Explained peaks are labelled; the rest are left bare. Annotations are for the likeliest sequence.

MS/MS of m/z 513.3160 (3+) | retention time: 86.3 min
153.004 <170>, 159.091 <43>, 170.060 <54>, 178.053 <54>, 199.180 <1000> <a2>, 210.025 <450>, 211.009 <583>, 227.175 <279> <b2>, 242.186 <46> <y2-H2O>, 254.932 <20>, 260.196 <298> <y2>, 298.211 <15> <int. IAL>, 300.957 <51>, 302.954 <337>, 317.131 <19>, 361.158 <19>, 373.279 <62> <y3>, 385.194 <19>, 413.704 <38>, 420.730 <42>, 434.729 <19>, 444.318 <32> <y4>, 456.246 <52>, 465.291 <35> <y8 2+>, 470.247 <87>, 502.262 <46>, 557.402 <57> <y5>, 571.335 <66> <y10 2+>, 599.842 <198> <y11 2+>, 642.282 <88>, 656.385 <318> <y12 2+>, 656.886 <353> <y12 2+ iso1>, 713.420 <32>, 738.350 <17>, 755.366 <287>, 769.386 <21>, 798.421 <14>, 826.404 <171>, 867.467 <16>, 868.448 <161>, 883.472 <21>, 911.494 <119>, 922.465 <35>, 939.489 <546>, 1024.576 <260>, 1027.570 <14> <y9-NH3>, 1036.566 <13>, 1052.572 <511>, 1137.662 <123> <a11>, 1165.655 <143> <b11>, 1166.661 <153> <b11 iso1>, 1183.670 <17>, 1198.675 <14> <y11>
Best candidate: LILGPDRTDIALLK
Estimated probability: 0.99
Chemical formula: C70H124N18O20; Error: +1.5 ppm; Matched intensity: 42%; From protein: Plasminogen (plg, A0A1S3S8H0); Position in protein: 651-664; Taxon: Salmo salar; Precursor neutral mass: 1536.926 Da; Order taken from the database: P5-D6, R7-D9, L13-K14

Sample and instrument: Organism: Salmo salar. Plasma diluted to 40 µg protein, in-solution trypsin digestion, ZipTip C18 cleanup; nanoLC on 50 cm Acclaim PepMap C18 coupled to Q Exactive, DDA top-10 HCD, label-free MS1 quantification with MaxQuant. Recorded for this sample: material: blood plasma. Digestion protease: trypsin. MS used: Q Exactive.